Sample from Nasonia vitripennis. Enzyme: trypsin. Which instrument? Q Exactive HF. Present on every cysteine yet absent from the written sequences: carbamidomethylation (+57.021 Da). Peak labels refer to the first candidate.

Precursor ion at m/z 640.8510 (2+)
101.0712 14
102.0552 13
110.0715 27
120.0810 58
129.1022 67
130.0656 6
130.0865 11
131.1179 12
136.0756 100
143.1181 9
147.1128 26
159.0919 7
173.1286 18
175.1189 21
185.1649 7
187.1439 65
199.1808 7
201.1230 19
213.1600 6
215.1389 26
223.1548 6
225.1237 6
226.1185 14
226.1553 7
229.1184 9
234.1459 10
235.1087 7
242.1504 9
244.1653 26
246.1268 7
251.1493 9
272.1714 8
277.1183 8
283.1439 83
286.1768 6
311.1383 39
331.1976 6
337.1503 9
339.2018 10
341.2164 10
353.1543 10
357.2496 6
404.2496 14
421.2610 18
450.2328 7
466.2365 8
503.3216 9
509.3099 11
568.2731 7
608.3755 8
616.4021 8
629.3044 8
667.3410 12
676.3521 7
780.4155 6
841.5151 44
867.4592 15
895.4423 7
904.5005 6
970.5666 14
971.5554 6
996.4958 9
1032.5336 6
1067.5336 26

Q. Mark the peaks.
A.
Imm-Y 136.08
a2 283.14
y1-H2O 129.10
Imm-F 120.08
y8 841.52
b2 311.14
y1 147.11
y8++ 421.26
Imm-Q 101.07
y4 404.25
y9 970.57
int PQ 226.12
Imm-E 102.06
y1-NH3 130.09
int PQLVA 509.31
int PQL 339.20
y2 234.15
int QLV 341.22
int QL 242.15
y5 503.32
y6 616.40
int FE 277.12
int PQLVAV 608.38
int LV-CO 185.16
int LV 213.16

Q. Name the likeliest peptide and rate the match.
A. YFEPQLVAVSK, 99%
Another precursor seems to contribute: TLAESLVTEYR [z=2] - y1 175.12, b2 215.14, b3 286.18, y4 568.27, y5 667.34, y7 867.46, y8 996.50, y9 1067.53